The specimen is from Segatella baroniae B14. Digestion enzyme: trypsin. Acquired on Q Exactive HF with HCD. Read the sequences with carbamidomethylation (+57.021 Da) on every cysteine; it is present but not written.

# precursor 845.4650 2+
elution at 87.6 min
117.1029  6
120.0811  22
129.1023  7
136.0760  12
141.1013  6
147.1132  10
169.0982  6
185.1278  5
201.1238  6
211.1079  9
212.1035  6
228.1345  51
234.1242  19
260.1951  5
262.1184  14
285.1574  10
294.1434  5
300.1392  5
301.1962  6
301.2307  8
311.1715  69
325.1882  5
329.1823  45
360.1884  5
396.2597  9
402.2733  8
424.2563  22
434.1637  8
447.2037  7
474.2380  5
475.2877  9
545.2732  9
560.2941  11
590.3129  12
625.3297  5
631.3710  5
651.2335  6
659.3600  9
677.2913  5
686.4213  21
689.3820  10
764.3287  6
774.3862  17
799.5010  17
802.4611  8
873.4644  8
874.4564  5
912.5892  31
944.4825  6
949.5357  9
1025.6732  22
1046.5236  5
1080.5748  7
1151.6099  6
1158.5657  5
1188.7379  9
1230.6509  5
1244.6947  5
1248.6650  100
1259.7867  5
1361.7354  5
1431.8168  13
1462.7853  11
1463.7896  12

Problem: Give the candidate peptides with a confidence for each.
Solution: VQTIPAMFLVDVATGK
Match probability: 0.99

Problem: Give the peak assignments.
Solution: {"y1": 147.1132, "y5": 475.2877, "y6": 590.3129, "y7": 689.3820, "y8": 802.4611, "y9": 949.5357, "y10": 1080.5748, "y11": 1151.6099, "y12": 1248.6650, "y13": 1361.7354, "y14": 1462.7853, "b2": 228.1345, "b3": 329.1823, "y1-18": 129.1023, "y12-18": 1230.6509, "b2-17": 211.1079, "b3-18": 311.1715, "b4-18": 424.2563, "internal PA-28": 141.1013, "internal PA": 169.0982, "internal PAM": 300.1392, "internal PAMF": 447.2037, "internal PAMFLV": 659.3600, "imm(F)": 120.0811, "y14 M+1": 1463.7896}